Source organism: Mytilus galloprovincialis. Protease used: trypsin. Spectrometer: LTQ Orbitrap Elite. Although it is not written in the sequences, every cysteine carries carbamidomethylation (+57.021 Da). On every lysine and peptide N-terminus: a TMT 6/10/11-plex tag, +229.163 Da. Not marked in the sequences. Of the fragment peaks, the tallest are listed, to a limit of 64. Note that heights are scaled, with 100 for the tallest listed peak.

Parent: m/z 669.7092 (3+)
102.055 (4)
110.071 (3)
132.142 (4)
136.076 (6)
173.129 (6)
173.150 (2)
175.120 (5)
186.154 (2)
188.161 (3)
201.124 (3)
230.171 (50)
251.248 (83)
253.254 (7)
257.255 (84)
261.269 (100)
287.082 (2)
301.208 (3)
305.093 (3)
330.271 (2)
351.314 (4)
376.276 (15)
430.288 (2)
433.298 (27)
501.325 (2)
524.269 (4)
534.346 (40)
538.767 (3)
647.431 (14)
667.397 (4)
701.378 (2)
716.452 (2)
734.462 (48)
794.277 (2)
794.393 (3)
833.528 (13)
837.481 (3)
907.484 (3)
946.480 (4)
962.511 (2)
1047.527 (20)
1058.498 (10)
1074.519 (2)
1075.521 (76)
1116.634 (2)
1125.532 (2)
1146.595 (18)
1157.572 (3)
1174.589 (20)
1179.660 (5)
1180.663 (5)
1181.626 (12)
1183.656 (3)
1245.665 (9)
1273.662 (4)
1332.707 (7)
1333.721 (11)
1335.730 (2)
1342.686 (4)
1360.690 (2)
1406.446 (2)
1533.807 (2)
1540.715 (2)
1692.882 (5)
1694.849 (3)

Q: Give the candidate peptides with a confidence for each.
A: ARDESTGEVVSLTGK, probability 0.99

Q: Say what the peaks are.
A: 376.276 (y1), 433.298 (y2), 534.346 (y3), 647.431 (y4), 734.462 (y5), 833.528 (y6), 301.208 (b1), 701.378 (b4), 946.480 (b7), 1075.521 (b8), 1174.589 (b9), 1273.662 (b10), 1360.690 (b11), 716.452 (y5-H2O), 1058.498 (b8-NH3), 1157.572 (b9-NH3), 1342.686 (b11-H2O), 1047.527 (a8), 1146.595 (a9), 1245.665 (a10), 102.055 (E immonium), 230.171 (whole tag)